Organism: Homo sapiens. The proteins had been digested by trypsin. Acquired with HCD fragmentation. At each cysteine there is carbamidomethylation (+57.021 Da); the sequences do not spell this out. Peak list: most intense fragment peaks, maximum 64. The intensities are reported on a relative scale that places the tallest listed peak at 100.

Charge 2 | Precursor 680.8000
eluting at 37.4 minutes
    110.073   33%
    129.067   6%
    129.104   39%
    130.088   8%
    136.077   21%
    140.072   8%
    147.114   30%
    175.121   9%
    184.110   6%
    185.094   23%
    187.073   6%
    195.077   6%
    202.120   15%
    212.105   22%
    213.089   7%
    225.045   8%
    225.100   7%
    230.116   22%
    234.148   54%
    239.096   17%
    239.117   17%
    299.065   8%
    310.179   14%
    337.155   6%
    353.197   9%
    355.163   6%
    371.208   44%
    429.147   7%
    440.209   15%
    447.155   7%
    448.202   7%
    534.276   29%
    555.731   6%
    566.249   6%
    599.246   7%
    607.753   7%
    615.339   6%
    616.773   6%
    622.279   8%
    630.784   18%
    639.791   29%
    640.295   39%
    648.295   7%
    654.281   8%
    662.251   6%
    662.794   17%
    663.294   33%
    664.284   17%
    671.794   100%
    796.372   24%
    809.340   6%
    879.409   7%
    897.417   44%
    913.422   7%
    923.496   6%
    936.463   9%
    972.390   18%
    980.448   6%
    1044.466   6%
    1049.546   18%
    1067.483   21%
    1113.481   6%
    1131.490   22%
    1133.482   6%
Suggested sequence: QTSM(ox)TDFYHSK
Certainty: secure
Could also be: none
Modified residues: oxidation on M4
Bond coverage: 9 of 10
Protein: Cyclin-dependent kinase inhibitor 1 (CDKN1A, P38936)
Residues: 144-154
Labelled peaks: {"110.073": "Imm-H", "129.104": "y1-H2O", "130.088": "y1-NH3", "136.077": "Imm-Y", "147.114": "y1", "202.120": "a2", "212.105": "b2-H2O", "213.089": "b2-NH3", "225.100": "int. HS", "230.116": "b2", "234.148": "y2", "353.197": "y3-H2O", "371.208": "y3", "440.209": "y7-H2O^2", "447.155": "b4-NH3", "448.202": "int. FYH", "534.276": "y4", "566.249": "y9^2", "607.753": "b10^2", "616.773": "y10^2", "662.251": "b6-H2O", "671.794": "parent-H2O^2", "796.372": "y6", "879.409": "y7-H2O", "897.417": "y7", "972.390": "b8-H2O", "1044.466": "y8", "1113.481": "y9-H2O", "1131.490": "y9"}